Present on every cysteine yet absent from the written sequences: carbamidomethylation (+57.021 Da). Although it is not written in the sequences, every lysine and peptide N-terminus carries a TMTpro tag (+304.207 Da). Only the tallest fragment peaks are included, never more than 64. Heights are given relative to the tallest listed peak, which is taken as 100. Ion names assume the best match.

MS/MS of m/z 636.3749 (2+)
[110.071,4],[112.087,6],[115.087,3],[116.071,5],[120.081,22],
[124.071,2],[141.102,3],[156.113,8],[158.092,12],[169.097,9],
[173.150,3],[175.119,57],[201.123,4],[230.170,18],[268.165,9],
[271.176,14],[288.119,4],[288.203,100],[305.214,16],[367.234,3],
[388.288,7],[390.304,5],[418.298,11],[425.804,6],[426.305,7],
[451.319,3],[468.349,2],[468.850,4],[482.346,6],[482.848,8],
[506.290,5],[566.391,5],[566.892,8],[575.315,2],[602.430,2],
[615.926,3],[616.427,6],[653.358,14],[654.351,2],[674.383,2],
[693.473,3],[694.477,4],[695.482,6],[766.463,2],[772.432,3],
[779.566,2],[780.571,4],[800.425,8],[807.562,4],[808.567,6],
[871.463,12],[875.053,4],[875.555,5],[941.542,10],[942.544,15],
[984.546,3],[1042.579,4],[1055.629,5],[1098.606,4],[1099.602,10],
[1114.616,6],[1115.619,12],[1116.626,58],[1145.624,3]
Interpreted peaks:
- Imm-R-NH3, 112.087
- Imm-F, 120.081
- y1-NH3, 158.092
- y1, 175.119
- y2-NH3, 271.176
- y2, 288.203
- intact tag, 305.214
- b2, 506.290
- b3, 653.358
- y6, 766.463
- a4, 772.432
- b4, 800.425
- b5, 871.463
- b6, 984.546
Possible peptides:
- SNFFAIIR (confidence 0.99)
Chemical formula: C54[13C]7H95N13[15N]2O14 | Calculated monoisotopic mass: 1270.7358 Da | Cleavages seen: 6 of 7 | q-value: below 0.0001 | From protein: Nesprin-2 (SYNE2, Q8WXH0) | Species: Homo sapiens

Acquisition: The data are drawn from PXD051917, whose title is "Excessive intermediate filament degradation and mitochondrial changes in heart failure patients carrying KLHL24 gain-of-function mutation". Sampled organism(s): Homo sapiens. Peptides were generated by digestion with trypsin. Data were collected with HCD fragmentation on Orbitrap Exploris 480.